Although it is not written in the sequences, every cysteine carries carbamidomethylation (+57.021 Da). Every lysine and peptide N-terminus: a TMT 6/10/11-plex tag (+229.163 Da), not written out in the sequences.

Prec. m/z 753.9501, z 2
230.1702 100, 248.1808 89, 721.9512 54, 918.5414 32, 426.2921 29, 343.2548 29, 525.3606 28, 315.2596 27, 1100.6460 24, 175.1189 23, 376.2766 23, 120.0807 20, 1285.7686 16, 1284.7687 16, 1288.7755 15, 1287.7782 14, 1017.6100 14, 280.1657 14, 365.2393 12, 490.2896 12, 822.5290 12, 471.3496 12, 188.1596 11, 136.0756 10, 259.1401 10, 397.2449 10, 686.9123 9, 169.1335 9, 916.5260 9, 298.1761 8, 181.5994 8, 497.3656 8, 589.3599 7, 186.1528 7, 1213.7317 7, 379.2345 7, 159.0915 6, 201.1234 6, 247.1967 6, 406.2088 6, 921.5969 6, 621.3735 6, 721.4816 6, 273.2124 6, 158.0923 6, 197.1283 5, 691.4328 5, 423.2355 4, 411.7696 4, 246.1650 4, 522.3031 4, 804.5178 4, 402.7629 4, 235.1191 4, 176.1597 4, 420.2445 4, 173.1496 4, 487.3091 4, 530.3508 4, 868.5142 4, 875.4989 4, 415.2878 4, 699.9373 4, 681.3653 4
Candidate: LM(ox)VPVTVVFTR (confidence 99%)
Chemical formula: C67[13C]4H120N15[15N]O17S; Theoretical neutral mass: 1505.8843 Da; Matched intensity: 58%; Protein match: GPI-anchor transamidase component PIGS (Pigs, Q5XI31); Location: 61-71; Species: Rattus norvegicus; Precursor neutral mass: 1505.886 Da
Matched peaks: 120.0807 (imm F) | 158.0923 (y1-NH3) | 175.1189 (y1) | 230.1702 (tag ion) | 259.1401 (y2-NH3) | 280.1657 (internal-PVT-H2O) | 298.1761 (internal-PVT) | 315.2596 (a1) | 343.2548 (b1) | 397.2449 (internal-VPVT) | 406.2088 (y3-NH3) | 423.2355 (y3) | 426.2921 (b2-CH4SO) | 490.2896 (b2) | 522.3031 (y4) | 525.3606 (b3-CH4SO) | 589.3599 (b3) | 621.3735 (y5) | 721.4816 (b5-CH4SO) | 721.9512 (p-CH4SO++) | 822.5290 (b6-CH4SO) | 868.5142 (b6-H2O) | 918.5414 (y8) | 921.5969 (b7-CH4SO) | 1017.6100 (y9) | 1100.6460 (y10-CH4SO) | 1213.7317 (b9-H2O)

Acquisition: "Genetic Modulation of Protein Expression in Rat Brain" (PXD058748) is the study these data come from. Sample organism: Rattus norvegicus. The proteins were cleaved with trypsin. For these measurements the instrument was Orbitrap Fusion and fragmentation was done by HCD.